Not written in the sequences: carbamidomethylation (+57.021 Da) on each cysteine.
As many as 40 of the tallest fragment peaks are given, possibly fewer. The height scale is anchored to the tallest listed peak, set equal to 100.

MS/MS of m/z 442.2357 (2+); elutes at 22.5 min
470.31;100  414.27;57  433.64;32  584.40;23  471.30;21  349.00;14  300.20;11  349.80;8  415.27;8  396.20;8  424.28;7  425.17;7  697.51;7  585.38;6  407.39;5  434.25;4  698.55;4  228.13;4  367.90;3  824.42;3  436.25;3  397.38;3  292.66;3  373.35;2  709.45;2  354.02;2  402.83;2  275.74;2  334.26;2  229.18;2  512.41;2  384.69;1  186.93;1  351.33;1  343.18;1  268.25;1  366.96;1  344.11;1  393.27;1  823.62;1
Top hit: ADLNPPTR [very high]
Molecular formula: C37H62N12O13
Error: +1.0 ppm
Share of listed intensity explained: 76%
Protein match: Carboxylic ester hydrolase (ACA1_183640, L8H9L6)
Taxon: Acanthamoeba castellanii
Measured neutral mass: 882.457 Da
Specificity: one end was not made by the enzyme
Residues the ladder does not order: A1-D2, P6-T7
Assignments: y3 373.35 | y4 470.31 | y5 584.40 | y5²⁺ 292.66 | y6 697.51 | b3 300.20 | b4 414.27 | b7 709.45 | b4-H2O 396.20 | precursor-H2O²⁺ 433.64 | b4 M+1 415.27 | y4 M+1 471.30 | y5 M+1 585.38

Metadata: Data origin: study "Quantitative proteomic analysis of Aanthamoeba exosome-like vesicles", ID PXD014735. The sample was taken from Acanthamoeba castellanii. Experimental condition: strain: ATCC 30010; material: extracellular vesicles from culture supernatant; medium: PYG medium (proteose peptone yeast extract glucose); extract: exosome-like vesicle protein, trypsin digest, desalted. The peptides come from proteins digested with trypsin. Measured on LTQ Orbitrap (CID). Expect fragment mass errors of up to 0.5 m/z.